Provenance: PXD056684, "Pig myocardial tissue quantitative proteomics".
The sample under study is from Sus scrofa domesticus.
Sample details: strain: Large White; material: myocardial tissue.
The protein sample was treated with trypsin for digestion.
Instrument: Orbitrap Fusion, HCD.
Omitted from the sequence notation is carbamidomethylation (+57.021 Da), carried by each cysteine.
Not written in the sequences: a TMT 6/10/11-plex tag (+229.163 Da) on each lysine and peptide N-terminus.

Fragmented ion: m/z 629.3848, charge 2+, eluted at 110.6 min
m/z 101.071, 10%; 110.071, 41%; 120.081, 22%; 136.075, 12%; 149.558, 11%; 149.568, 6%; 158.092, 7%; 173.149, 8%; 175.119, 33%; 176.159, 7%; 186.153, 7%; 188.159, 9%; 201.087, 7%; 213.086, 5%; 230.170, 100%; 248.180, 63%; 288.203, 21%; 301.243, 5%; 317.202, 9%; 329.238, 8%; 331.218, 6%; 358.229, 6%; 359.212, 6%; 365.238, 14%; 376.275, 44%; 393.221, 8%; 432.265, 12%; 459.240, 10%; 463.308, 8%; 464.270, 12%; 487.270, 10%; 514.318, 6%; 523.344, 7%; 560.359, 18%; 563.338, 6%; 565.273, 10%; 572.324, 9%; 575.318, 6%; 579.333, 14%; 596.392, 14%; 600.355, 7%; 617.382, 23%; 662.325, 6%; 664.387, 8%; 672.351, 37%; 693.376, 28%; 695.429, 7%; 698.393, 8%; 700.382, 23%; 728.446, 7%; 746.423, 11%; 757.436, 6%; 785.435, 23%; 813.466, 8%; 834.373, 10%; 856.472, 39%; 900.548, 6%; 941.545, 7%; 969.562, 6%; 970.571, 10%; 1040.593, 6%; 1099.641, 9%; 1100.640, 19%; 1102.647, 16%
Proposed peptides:
  SFVTAFK: fairly high
Mods: only the fixed ones
Calculated mass: 1256.7535 Da
Mass error: +1.3 ppm
Bonds covered: 6 of 6
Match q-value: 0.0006
Marked peaks:
m/z 101.071, 10% = ?; 110.071, 41% = ?; 120.081, 22% = F immonium; 136.075, 12% = ?; 149.558, 11% = ?; 149.568, 6% = ?; 158.092, 7% = ?; 173.149, 8% = ?; 175.119, 33% = ?; 176.159, 7% = ?; 186.153, 7% = ?; 188.159, 9% = ?; 201.087, 7% = ?; 213.086, 5% = ?; 230.170, 100% = intact tag; 248.180, 63% = ?; 288.203, 21% = ?; 301.243, 5% = ?; 317.202, 9% = b(1); 329.238, 8% = ?; 331.218, 6% = ?; 358.229, 6% = ?; 359.212, 6% = ?; 365.238, 14% = ?; 376.275, 44% = y(1); 393.221, 8% = ?; 432.265, 12% = ?; 459.240, 10% = ?; 463.308, 8% = ?; 464.270, 12% = b(2); 487.270, 10% = ?; 514.318, 6% = ?; 523.344, 7% = y(2); 560.359, 18% = ?; 563.338, 6% = b(3); 565.273, 10% = ?; 572.324, 9% = ?; 575.318, 6% = ?; 579.333, 14% = ?; 596.392, 14% = ?; 600.355, 7% = ?; 617.382, 23% = ?; 662.325, 6% = ?; 664.387, 8% = b(4); 672.351, 37% = ?; 693.376, 28% = ?; 695.429, 7% = y(4); 698.393, 8% = ?; 700.382, 23% = ?; 728.446, 7% = ?; 746.423, 11% = ?; 757.436, 6% = ?; 785.435, 23% = ?; 813.466, 8% = ?; 834.373, 10% = ?; 856.472, 39% = ?; 900.548, 6% = ?; 941.545, 7% = ?; 969.562, 6% = ?; 970.571, 10% = ?; 1040.593, 6% = ?; 1099.641, 9% = ?; 1100.640, 19% = ?; 1102.647, 16% = ?
Probable second peptide in the scan: EAGAGGLAIAVEGPSK (3+, m/z 629.03): 463.308 (y(2)) | 487.270 (b(3)) | 560.359 (y(3)) | 617.382 (y(4)) | 672.351 (b(6)) | 746.423 (y(5)) | 785.435 (b(7)) | 856.472 (b(8)) | 969.562 (b(9)) | 1040.593 (b(10))